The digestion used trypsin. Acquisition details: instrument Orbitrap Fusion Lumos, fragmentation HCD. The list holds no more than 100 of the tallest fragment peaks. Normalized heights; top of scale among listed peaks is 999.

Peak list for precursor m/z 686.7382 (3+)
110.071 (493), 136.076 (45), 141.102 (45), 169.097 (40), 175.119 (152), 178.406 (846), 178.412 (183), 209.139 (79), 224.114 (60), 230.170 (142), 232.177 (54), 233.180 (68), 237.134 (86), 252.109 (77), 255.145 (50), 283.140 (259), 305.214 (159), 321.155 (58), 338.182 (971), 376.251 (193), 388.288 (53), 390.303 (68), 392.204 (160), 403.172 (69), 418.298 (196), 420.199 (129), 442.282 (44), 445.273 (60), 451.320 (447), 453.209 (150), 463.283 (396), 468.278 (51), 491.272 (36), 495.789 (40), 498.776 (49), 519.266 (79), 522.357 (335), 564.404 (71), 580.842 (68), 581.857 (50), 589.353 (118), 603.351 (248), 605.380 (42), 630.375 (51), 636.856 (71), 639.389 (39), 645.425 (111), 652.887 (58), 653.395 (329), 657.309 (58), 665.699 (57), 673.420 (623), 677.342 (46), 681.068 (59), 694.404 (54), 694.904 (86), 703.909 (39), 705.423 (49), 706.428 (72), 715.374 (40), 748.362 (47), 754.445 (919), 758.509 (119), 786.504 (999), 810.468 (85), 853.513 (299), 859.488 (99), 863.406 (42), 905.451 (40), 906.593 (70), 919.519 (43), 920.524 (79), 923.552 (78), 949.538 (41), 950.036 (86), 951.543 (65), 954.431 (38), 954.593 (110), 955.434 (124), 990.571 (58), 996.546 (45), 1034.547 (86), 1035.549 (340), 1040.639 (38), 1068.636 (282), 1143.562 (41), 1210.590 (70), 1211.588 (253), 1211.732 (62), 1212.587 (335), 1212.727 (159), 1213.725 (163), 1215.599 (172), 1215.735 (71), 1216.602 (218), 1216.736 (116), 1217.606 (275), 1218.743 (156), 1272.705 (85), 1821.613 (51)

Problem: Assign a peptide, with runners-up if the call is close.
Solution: [TMTpro]-ASPLLPANHVTMAK[TMTpro]
Confidence: firm

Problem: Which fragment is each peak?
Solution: 110.071 -> H immonium, 141.102 -> int PA-CO, 169.097 -> int PA, 209.139 -> int HV-CO, 224.114 -> int NH-CO, 237.134 -> int HV, 252.109 -> int NH, 283.140 -> int PAN, 305.214 -> whole tag, 376.251 -> b1, 420.199 -> int PANH, 445.273 -> b2-H2O, 451.320 -> y1, 463.283 -> b2, 495.789 -> y6++, 519.266 -> int PANHV, 522.357 -> y2, 603.351 -> b9++, 636.856 -> y9++, 645.425 -> a4, 652.887 -> b10++, 653.395 -> y3, 673.420 -> b4, 681.068 -> prec-NH3+++, 694.404 -> b11-H2O++, 694.904 -> b11-H2O++ M+1, 754.445 -> y4, 758.509 -> a5, 786.504 -> b5, 853.513 -> y5, 954.593 -> b7, 990.571 -> y6, 1040.639 -> a8, 1068.636 -> b8, 1272.705 -> y9
Probable second peptide in the scan: [TMTpro]-IWTVDDYR [z=2] - 175.119 -> y1, 338.182 -> y2, 453.209 -> y3, 705.423 -> b3, 919.519 -> b5, 954.431 -> y7, 1034.547 -> b6